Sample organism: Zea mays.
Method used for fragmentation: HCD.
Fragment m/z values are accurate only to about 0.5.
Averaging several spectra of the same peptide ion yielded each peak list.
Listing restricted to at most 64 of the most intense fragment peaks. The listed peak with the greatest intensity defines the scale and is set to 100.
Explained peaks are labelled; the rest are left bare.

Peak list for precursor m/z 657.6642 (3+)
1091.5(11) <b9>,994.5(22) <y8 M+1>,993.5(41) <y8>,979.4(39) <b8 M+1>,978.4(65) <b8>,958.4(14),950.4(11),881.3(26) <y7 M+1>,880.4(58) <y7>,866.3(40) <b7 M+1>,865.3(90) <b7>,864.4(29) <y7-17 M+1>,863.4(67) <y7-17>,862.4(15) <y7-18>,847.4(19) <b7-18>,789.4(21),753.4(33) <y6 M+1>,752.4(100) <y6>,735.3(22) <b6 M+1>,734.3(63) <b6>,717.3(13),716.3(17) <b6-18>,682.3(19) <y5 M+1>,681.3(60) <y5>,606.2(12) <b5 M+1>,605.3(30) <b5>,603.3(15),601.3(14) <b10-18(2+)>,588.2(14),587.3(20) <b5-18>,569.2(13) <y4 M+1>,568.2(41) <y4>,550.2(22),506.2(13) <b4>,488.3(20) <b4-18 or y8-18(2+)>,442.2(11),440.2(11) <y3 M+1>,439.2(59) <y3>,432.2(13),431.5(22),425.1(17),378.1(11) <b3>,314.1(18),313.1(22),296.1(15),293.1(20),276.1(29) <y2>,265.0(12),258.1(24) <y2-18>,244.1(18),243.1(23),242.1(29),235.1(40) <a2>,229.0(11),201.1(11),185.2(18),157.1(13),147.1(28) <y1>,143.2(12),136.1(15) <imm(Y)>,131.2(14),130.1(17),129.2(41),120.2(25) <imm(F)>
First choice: DFDKVEMILQALEYEK (0.99)
Formula: C89H139N19O29S
Intensity explained: 73%
Cleavages seen: 13 of 15